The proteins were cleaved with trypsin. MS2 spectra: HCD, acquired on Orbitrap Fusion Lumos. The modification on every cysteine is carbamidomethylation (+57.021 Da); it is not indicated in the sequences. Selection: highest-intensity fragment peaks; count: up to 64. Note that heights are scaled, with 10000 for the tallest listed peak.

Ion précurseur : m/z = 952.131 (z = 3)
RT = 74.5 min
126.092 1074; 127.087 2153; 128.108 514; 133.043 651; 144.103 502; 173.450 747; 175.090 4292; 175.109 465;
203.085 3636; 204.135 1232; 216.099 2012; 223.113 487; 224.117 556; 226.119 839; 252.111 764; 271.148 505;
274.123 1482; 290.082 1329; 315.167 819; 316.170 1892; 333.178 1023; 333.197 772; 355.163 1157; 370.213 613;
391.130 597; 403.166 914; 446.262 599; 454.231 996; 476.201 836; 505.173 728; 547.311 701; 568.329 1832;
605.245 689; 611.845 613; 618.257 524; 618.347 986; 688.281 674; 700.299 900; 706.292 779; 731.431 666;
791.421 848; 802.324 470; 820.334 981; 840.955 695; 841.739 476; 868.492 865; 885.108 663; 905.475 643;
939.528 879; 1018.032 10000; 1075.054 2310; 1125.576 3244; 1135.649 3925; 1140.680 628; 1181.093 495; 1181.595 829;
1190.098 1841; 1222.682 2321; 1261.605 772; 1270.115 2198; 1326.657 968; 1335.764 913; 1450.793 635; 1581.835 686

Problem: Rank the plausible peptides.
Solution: AMLCETNPQEVMDLSPVAHLATIEGK (confidence 99%)

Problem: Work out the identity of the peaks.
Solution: 133.043 Imm-C(cam); 175.090 a2; 203.085 b2; 204.135 y2; 216.099 internal-TN; 226.119 internal-PQ; 274.123 internal-LC; 290.082 internal-CE; 315.167 y3-H2O; 316.170 b3; 333.178 y3; 355.163 internal-PQE; 391.130 internal-CET; 403.166 internal-LCE; 446.262 y4; 454.231 internal-PQEV; 476.201 b4; 505.173 internal-CETN; 547.311 y5; 568.329 y11++; 605.245 b5; 611.845 y12++; 618.347 y6; 688.281 b6-H2O; 700.299 internal-PQEVMD; 706.292 b6; 731.431 y7; 791.421 y15++; 802.324 b7-H2O; 820.334 b7; 840.955 y16++; 868.492 y8; 905.475 y17++; 939.528 y9; 1018.032 y19++; 1075.054 y20++; 1125.576 y21++; 1135.649 y11; 1181.093 y22-H2O++; 1181.595 y22-NH3++; 1190.098 y22++; 1222.682 y12; 1261.605 b23++; 1270.115 y23++; 1326.657 y24++; 1335.764 y13; 1450.793 y14; 1581.835 y15